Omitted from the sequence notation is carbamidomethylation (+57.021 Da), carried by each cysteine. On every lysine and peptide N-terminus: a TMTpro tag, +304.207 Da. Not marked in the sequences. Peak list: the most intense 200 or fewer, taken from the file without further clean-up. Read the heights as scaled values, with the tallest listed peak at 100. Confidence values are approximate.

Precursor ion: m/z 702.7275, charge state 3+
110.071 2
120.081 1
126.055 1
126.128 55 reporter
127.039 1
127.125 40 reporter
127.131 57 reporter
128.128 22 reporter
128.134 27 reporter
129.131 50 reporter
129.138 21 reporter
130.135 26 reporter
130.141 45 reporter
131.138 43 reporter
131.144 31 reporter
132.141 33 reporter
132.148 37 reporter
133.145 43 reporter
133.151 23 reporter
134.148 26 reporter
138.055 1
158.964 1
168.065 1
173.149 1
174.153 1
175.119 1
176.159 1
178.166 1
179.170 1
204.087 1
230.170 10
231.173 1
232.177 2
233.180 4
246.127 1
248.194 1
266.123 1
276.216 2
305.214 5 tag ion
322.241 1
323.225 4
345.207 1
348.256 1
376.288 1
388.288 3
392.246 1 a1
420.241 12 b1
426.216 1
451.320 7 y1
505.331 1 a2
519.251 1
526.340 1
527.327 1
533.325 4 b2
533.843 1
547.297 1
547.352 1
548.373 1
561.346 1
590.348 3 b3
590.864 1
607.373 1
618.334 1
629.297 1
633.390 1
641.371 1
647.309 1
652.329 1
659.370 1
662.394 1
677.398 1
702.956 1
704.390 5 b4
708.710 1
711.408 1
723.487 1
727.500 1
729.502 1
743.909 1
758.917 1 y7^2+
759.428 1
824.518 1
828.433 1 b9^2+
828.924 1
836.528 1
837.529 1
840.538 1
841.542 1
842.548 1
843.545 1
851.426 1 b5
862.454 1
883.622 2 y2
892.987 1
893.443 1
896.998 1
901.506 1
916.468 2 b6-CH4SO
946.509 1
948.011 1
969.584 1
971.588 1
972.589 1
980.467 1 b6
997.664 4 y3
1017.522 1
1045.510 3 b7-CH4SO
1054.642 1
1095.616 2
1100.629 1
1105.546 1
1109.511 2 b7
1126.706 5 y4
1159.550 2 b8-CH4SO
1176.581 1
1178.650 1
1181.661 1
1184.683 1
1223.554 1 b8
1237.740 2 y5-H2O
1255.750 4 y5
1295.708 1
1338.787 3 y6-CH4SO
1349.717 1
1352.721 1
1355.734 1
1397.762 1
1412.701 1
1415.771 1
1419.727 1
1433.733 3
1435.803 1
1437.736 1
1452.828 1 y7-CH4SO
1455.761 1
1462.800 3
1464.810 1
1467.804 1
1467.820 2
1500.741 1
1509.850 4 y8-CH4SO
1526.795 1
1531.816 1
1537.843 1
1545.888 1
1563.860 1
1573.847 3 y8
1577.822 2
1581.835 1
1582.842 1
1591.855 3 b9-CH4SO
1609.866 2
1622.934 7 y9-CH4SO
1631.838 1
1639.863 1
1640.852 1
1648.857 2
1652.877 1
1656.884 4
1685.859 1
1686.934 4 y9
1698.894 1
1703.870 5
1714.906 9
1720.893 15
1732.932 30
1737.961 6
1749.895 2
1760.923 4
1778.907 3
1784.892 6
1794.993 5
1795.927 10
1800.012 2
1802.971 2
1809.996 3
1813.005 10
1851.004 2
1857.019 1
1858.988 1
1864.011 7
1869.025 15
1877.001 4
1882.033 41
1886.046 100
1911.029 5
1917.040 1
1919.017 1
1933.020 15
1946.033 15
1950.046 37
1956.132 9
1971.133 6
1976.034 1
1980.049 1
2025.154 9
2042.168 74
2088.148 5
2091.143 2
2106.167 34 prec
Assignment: DLGNM[+15.9949]EENKK, 0.90
Mods: oxidation on M5
Calculated mass: 2105.1608 Da
Precursor mass error: -0.1 ppm
Bond coverage: 9 of 9
From protein: CD166 antigen (Alcam, O35112)
Position in protein: 564-573
Protein's organism: Rattus norvegicus
Observed mass: 2105.161 Da
Residues the ladder does not order: none

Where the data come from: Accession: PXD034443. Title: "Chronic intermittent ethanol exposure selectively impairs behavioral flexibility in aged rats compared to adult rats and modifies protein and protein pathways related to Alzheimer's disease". Taxonomy: Rattus norvegicus. The sample: material: hippocampus; time: young adult (8 weeks old at start); tmt mix: ethanol gavage and water gavage rats; fraction: 23. Enzyme: trypsin. What were the spectra measured on? Q Exactive HF.